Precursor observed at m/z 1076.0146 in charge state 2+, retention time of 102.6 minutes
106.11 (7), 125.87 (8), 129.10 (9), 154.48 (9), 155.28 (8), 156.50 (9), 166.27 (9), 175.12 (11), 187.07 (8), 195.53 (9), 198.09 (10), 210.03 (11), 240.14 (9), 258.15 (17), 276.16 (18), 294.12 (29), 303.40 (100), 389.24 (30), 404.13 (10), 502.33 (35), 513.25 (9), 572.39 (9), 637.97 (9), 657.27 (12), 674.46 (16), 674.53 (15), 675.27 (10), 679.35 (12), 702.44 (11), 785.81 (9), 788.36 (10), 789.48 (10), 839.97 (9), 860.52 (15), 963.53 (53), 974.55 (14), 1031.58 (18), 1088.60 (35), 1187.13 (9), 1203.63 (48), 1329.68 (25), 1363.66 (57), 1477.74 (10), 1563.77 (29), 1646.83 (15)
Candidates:
  GELGC(+57.02)ASIC(+57.02)N(+0.98)GGGGASSILIEK (confidence 99%)
PTMs: carbamidomethylation on C5, carbamidomethylation on C9 and deamidation on N10 | Monoisotopic mass: 2149.9984 Da | Bond coverage: 14 of 21 | Protein's organism: Drosophila melanogaster | Neutral mass: 2150.015 Da
Labelled peaks: y2 = 276.16 | y3 = 389.24 | y4 = 502.33 | y6 = 702.44 | y7 = 789.48 | y8 = 860.52 | y10 = 974.55 | y11 = 1031.58 | y12 = 1088.60 | y13 = 1203.63 | y14 = 1363.66 | y16 = 1563.77 | b2 = 187.07 | b7 = 675.27 | b8 = 788.36 | y1-H2O = 129.10 | y2-H2O = 258.15 | b7-H2O = 657.27

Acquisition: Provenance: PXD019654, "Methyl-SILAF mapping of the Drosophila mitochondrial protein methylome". The material is from Drosophila melanogaster. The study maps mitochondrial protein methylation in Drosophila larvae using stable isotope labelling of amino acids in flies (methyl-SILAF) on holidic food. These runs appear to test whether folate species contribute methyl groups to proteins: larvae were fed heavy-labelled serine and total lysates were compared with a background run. Peptides were generated by digestion with trypsin. Fragmentation was done with HCD.